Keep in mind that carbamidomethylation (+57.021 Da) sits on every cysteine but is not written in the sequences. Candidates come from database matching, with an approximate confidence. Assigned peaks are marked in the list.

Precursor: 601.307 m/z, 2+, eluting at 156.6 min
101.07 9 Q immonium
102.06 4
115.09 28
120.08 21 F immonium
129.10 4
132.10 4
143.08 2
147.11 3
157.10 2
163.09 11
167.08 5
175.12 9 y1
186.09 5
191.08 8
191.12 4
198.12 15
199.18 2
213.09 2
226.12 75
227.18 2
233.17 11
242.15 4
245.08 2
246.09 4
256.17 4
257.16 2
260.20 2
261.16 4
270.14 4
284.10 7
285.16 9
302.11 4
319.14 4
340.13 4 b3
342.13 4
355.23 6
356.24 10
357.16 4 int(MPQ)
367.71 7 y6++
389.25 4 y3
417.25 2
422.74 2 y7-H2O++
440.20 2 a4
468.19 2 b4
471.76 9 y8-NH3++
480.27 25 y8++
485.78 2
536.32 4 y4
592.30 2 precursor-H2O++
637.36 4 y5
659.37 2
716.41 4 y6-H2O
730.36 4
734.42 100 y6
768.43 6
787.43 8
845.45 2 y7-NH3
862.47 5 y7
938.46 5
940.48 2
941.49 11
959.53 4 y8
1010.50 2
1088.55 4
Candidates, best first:
1. (pyro)-QMPQPTFTLR (0.99)
Mods: cyclisation to pyroglutamate on the N-terminus; Chemical formula: C54H84N14O15S; Calculated mass: 1200.5961 Da; Intensity explained: 43%; Cleavages seen: 7 of 9; Source protein: Caspase-8 (CASP8, Q14790); Protein positions: 462-471; Precursor neutral mass: 1200.599 Da; Residues the ladder does not order: Q1-M2, T8-L9

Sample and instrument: Species of origin: Homo sapiens. Conditions of this sample: material: cells; strain: 143B.TK- and its rho0 derivative (mixed); method: SILAC labelling, Q Exactive; silac mix: rho0 cells versus parental 143B.TK- cells. The protein sample was treated with trypsin for digestion. Precursors were fragmented using HCD.